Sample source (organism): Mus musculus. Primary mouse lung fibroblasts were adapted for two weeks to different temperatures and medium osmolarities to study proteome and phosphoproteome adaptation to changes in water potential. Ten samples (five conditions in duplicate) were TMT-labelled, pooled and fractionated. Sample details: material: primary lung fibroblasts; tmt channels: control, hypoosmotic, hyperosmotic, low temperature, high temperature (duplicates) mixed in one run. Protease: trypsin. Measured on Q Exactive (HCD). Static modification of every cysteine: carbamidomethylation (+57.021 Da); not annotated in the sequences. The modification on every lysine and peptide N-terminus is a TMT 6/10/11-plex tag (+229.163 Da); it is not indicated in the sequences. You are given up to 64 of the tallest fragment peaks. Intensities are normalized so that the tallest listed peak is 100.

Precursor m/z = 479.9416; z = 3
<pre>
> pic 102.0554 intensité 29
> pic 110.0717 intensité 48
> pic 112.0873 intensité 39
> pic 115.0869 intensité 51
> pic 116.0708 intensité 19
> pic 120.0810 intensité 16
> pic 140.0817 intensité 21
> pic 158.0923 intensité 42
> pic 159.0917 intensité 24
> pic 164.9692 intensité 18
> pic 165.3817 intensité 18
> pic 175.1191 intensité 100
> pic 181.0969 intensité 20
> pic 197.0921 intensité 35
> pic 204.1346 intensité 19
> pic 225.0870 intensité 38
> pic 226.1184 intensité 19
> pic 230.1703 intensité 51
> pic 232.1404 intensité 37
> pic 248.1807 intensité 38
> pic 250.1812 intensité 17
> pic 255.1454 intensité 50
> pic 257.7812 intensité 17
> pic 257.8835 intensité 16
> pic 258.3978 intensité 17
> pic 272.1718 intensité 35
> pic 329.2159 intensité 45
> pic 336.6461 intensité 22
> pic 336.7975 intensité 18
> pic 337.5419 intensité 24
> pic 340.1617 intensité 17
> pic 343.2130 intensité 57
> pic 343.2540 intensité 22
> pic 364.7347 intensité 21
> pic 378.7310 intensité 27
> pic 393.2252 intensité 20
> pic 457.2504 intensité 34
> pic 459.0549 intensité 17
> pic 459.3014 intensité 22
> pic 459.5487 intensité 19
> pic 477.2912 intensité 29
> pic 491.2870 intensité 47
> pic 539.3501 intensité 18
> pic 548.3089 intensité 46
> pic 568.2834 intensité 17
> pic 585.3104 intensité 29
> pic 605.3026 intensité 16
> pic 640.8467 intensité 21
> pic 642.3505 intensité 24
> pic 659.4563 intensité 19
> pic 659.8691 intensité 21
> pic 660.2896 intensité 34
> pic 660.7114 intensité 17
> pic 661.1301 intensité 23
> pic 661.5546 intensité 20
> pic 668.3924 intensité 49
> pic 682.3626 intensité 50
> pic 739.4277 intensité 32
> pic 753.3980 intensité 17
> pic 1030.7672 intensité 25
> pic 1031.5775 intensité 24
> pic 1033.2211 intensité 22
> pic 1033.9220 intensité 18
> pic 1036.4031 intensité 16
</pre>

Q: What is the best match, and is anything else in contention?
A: LRGEAPQNAPR
P(correct): 99%

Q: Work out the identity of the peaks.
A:
102.06,imm. E
112.09,imm. R-17
158.09,y1-17
175.12,y1
230.17,intact tag
250.18,b2^2+
255.15,y2-17
272.17,y2
340.16,internal PQN
343.25,b1
378.73,b5^2+
457.25,y4
491.29,b7^2+
539.35,b3-17
548.31,b8^2+
568.28,y5-17
585.31,y5
668.39,b4-17
682.36,y6
739.43,b5-17
753.40,y7